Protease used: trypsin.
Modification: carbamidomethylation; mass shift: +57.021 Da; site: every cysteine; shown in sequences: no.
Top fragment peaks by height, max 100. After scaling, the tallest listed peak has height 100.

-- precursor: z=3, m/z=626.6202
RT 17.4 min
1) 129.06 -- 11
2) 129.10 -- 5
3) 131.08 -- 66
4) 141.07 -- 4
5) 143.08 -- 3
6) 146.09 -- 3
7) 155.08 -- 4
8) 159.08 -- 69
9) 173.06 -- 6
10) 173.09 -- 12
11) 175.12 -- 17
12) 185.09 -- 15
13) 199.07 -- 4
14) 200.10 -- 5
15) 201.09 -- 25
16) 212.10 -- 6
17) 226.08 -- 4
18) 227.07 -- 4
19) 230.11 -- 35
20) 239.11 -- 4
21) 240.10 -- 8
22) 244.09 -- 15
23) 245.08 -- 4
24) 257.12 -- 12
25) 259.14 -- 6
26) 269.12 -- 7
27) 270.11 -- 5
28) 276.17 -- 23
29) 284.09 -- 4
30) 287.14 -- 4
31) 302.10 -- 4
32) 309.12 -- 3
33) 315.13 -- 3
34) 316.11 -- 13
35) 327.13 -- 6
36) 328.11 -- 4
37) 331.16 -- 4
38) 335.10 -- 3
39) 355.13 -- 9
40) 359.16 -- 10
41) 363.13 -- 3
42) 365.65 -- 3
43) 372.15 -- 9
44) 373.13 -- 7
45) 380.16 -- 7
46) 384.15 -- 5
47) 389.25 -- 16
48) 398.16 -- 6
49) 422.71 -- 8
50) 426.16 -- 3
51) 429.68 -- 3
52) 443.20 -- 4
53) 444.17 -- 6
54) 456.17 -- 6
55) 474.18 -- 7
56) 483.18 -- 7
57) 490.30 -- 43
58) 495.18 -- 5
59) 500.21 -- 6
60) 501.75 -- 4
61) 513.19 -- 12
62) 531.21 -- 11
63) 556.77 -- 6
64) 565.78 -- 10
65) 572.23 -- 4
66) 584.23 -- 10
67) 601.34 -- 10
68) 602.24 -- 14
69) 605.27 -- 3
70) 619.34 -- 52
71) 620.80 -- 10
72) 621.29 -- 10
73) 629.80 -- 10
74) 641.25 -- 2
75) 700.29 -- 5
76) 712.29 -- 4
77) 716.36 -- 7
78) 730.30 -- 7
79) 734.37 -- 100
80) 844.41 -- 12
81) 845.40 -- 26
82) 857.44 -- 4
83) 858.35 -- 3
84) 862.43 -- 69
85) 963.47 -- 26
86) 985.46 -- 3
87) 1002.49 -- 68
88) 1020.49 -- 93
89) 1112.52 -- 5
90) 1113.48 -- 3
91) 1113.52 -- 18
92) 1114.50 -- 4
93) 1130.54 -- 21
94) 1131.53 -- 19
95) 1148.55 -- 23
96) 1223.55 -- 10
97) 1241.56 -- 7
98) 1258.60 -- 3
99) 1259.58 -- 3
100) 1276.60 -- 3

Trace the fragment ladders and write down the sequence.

A precursor at m/z 626.6202 with charge 3+ means a neutral mass of 1876.839 Da.

The y series is read from the C-terminus and starts from water plus a proton (19.018):
y1 175.12: +156.10 = R
y2 276.17: +101.05 = T
y3 389.25: +113.08 = L/I
y4 490.30: +101.05 = T
y5 619.34: +129.04 = E
y6 734.37: +115.03 = perhaps D
y7 862.43: +128.06 = Q
y8 963.47: +101.04 = T
y9 1020.49: +57.02 = G
y10 1148.55: +128.06 = Q
y11 1276.60: +128.05 = Q
Delta mass, final y ion to intact peptide (MH+): 601.25 = unidentified residues

We read the b series from the N-terminus, starting from a proton (1.007):
b2 159.08: +158.07 = a gap that fits A + S, or G + T (order open)
b3 230.11: +71.03 = A
b4 359.16: +129.05 = E
b5 474.18: +115.02 = D
b6 531.21: +57.03 = G
b7 602.24: +71.03 = A
b8 730.30: +128.06 = Q
b9 858.35: +128.05 = Q

Putting the steps together: [158.07]AEDGAQQGTQ[115.03]ETLTR. This is not a full sequence. L stands for leucine or isoleucine, which have the same mass.

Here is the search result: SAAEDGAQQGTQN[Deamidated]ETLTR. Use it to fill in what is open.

158.07: SA, 158.069 by calculation
115.03: N[Deamidated], 115.027 by calculation
The peptide's calculated mass is 1876.840 Da.

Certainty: near certain, 99%
Matched peaks:
y6	734.37
y9	1020.49
b2	159.08
y7	862.43
y9-H2O	1002.49
a2	131.08
y5	619.34
y4	490.30
b3	230.11
y8	963.47
y7-NH3	845.40
internal AE	201.09
y2	276.17
y10	1148.55
y10-H2O	1130.54
y10-NH3	1131.53
y1	175.12
y3	389.25
internal QN[Deamidated]	244.09
b7	602.24
internal AED	316.11
y7-H2O	844.41
b6-H2O	513.19
internal QQ	257.12
internal AE-CO	173.09
internal GA	129.06
b6	531.21
b4	359.16
y11-H2O++	629.80
y10-H2O++	565.78
b7-H2O	584.23
y5-H2O	601.34
internal QN[Deamidated]E-H2O	355.13
internal DGAQ	372.15
y7-H2O++	422.71
internal QN[Deamidated]E	373.13
y6-H2O	716.36
b5	474.18
internal QGT-H2O	269.12
b8	730.30
y2-NH3	259.14
internal DG	173.06
b3-H2O	212.10
b5-H2O	456.17
internal AQ	200.10
internal EDG-H2O	284.09
internal EDG	302.10
internal ED	245.08
b8-H2O	712.29
b2-H2O	141.07
a4	331.16
internal QGT	287.14
y9-H2O++	501.75
internal ED-H2O	227.07
y11	1276.60
internal AA	143.08
y11-NH3	1259.58
y11-H2O	1258.60
b9	858.35